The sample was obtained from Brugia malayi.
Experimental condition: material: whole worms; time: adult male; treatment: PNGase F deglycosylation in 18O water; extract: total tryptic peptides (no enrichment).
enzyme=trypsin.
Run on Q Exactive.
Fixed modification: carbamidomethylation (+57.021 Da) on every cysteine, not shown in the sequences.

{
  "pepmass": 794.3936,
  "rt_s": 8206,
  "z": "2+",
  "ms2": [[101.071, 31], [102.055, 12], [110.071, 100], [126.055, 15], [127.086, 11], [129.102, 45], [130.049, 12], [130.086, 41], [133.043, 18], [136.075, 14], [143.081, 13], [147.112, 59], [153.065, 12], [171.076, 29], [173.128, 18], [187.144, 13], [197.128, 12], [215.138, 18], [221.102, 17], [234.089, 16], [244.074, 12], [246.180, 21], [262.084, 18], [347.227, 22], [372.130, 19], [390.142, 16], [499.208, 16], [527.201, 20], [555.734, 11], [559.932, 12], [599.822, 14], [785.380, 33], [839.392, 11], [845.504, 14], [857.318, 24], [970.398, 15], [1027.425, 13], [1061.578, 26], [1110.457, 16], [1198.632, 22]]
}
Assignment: CTQHSEGGLGTLTVK
Assignment confidence: 99%
Other contenders: -
Mods: only the fixed ones
Precursor mass error: +0.2 ppm
Explained intensity: 81%
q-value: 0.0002
Measured neutral mass: 1586.773 Da
Order not shown by the fragments: C1-T2, S5-E6, T11-L12
Marked peaks: 101.071 (imm(Q)); 102.055 (imm(E)); 110.071 (imm(H)); 129.102 (y1-H2O); 130.086 (y1-NH3); 133.043 (a1); 147.112 (y1); 187.144 (int. TL-CO); 197.128 (int. TL-H2O); 215.138 (int. TL); 234.089 (a2); 244.074 (b2-H2O); 246.180 (y2); 262.084 (b2); 347.227 (y3); 372.130 (b3-H2O); 390.142 (b3); 499.208 (a4); 527.201 (b4); 555.734 (b11-H2O^2); 599.822 (y12^2); 785.380 (parent-H2O^2); 845.504 (y9); 857.318 (b8); 970.398 (b9); 1027.425 (b10); 1061.578 (y11); 1110.457 (b11-H2O); 1198.632 (y12)